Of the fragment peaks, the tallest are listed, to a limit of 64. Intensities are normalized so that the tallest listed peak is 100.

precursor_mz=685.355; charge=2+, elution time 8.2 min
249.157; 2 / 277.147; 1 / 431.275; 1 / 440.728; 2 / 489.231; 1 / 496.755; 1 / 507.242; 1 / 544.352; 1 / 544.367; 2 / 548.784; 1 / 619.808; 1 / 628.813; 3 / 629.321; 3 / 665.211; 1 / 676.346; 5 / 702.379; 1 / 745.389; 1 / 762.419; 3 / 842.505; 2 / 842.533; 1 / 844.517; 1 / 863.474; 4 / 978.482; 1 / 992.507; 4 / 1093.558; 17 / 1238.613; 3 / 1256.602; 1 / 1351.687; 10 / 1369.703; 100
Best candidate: IYTETW[+31.9898]LAKGR, 90%
Mods: dioxidation on W6
Molecular formula: C62H96N16O19
Theoretical neutral mass: 1368.7038 Da
Intensity explained: 85%
Bonds covered: 7 of 10
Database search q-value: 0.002
Observed mass: 1368.695 Da
Residues whose order the peaks leave open: A8-R11
Annotation: 1369.70 is precursor; 1093.56 is y9; 676.35 is precursor-H2O 2+; 863.47 is y7; 992.51 is y8; 1238.61 is y10-H2O; 762.42 is y6; 628.81 is y10 2+; 249.16 is a2; 507.24 is b4; 745.39 is y6-NH3; 496.76 is y8 2+; 619.81 is y10-H2O 2+; 1256.60 is y10; 489.23 is b4-H2O; 431.28 is y4; 544.35 is y5

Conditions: Enzyme used for proteolysis: trypsin. Precursors were fragmented using CID; instrument: timsTOF Pro.